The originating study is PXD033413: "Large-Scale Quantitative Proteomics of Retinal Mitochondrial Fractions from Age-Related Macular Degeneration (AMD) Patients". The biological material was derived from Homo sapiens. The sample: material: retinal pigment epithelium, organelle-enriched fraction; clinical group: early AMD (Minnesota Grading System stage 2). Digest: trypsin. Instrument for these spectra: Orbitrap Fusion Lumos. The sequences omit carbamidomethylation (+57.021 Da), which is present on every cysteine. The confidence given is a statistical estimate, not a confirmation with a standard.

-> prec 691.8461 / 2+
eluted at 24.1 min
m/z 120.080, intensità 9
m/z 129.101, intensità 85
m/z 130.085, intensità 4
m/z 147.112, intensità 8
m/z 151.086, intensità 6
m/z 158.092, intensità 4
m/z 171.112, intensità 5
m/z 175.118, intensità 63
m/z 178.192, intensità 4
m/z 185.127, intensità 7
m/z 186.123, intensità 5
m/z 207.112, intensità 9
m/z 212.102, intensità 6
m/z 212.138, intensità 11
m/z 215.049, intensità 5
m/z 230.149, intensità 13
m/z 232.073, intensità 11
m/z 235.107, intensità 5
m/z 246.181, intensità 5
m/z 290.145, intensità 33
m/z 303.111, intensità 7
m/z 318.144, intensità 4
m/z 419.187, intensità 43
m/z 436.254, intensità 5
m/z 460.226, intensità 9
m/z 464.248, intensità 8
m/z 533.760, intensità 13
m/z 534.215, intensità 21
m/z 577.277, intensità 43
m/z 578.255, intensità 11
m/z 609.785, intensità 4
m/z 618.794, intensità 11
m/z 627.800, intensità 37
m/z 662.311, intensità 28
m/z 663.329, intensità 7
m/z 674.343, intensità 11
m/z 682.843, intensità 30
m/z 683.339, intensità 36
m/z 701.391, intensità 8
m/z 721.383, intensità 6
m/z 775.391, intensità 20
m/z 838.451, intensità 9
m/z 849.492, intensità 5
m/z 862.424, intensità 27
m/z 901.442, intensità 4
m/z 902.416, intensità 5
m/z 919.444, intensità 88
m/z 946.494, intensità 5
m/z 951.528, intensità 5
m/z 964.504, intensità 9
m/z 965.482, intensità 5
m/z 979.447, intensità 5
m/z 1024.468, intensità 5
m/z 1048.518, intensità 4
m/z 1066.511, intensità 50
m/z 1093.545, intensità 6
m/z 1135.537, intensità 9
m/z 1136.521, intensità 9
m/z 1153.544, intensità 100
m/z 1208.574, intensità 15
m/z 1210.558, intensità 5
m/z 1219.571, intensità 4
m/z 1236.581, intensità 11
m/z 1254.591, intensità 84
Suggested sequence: KTSFGSLKDEDR (near certain, 99%)
Modified residues: none | Chemical formula: C58H95N17O22 | Mass error: -4.4 ppm | Bonds covered: 11 of 11 | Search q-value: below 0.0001 | From protein: NADH dehydrogenase [ubiquinone] flavoprotein 1, mitochondrial (NDUFV1, P49821) | Position in protein: 29-40
What each peak is:
ion	m/z
Imm-F	120.080
y1-NH3	158.092
y1	175.118
int SF-CO	207.112
b2-H2O	212.138
b2	230.149
int SF	235.107
y2	290.145
y3	419.187
a4	436.254
y8++	460.226
b4	464.248
y9++	533.760
y4	534.215
y10++	577.277
y11-H2O++	618.794
y11++	627.800
y5	662.311
precursor-H2O++	682.843
precursor-NH3++	683.339
b7	721.383
y6	775.391
y7	862.424
y8-H2O	901.442
y8-NH3	902.416
y8	919.444
b9-H2O	946.494
b9	964.504
y9	1066.511
b10	1093.545
y10-H2O	1135.537
y10-NH3	1136.521
y10	1153.544
b11	1208.574
y11-H2O	1236.581
y11	1254.591